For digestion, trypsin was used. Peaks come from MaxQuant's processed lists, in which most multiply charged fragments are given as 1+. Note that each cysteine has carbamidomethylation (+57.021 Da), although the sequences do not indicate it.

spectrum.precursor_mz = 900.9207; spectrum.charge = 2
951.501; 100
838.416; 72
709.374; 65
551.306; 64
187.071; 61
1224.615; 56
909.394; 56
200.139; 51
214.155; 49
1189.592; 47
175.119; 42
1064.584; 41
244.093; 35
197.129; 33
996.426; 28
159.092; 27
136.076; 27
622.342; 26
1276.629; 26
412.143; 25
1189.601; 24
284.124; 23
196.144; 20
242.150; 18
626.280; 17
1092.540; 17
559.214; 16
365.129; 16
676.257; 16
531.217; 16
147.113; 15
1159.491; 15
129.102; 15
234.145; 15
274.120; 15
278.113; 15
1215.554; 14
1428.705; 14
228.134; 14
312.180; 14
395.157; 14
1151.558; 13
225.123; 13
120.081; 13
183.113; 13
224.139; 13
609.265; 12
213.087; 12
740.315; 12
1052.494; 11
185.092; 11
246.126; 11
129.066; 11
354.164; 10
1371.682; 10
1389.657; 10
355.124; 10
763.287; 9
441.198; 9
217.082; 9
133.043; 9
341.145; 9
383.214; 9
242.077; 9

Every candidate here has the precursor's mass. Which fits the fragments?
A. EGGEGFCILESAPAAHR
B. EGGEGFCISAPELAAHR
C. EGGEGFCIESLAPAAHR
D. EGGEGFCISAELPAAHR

The answer is EGGEGFCILESAPAAHR, option A. Matching b and y ions: 14 for A, 10 for B, 12 for C and 11 for D.

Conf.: confident
Marked peaks:
120.081,immonium F
133.043,immonium C(cam)
175.119,y_1
187.071,b_2
217.082,int ES
244.093,b_3
246.126,int CI-CO
274.120,int CI
312.180,y_2
355.124,b_4-H2O
365.129,int GFC
383.214,y_3
412.143,b_5-H2O
551.306,y_5
559.214,b_6-H2O
622.342,y_6
709.374,y_7
838.416,y_8
951.501,y_9
1064.584,y_10
1224.615,y_11
1371.682,y_12
1428.705,y_13